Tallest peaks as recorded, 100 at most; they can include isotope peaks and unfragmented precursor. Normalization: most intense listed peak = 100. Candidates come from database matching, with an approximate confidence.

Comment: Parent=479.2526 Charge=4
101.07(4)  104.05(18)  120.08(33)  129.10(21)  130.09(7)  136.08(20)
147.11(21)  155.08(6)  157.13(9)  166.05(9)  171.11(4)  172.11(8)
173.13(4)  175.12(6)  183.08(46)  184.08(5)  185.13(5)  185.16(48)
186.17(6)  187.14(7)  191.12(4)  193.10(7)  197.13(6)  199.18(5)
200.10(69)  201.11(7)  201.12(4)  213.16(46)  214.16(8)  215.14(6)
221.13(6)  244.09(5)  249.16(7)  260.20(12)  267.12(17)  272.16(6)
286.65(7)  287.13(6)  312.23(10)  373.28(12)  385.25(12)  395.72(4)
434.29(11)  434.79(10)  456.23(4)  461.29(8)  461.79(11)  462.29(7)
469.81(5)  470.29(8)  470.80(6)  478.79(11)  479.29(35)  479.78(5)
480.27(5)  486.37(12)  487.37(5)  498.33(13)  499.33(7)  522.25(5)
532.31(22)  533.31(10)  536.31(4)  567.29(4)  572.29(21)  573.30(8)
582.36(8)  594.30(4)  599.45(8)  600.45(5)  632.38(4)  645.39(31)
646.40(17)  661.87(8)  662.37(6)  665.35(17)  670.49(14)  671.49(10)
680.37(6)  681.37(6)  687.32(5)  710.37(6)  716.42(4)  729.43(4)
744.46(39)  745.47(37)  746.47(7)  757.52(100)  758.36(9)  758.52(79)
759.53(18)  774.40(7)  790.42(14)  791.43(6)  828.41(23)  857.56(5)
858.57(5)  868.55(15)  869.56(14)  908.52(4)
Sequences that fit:
#1 TKVPGVFAAGDIADPHYR [very likely]
Calculated monoisotopic mass: 1912.9795 Da | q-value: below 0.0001 | Measured neutral mass: 1912.981 Da | Stretches of unproven order: T1-V6, G10-I12, P15-Y17
Annotation: 175.12 y1 | 572.29 y4 | 286.65 y4++ | 687.32 y5 | 758.36 y6 | 522.25 y9++ | 582.36 b6 | 729.43 b7 | 120.08 immonium F | 136.08 immonium Y | 573.30 y4 iso1
Probable second peptide in the scan: VLVLGSGALK, charge 2, m/z 478.81; its peaks: 147.11 y1 | 213.16 b2 | 260.20 y2 | 312.23 b3 | 532.31 y6 | 645.39 y7 | 744.46 y8

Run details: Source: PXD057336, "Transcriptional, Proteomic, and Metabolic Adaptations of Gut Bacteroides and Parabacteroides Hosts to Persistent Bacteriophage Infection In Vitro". Digestion protease: trypsin. Spectra were acquired by HCD fragmentation; the instrument was Orbitrap Exploris 480.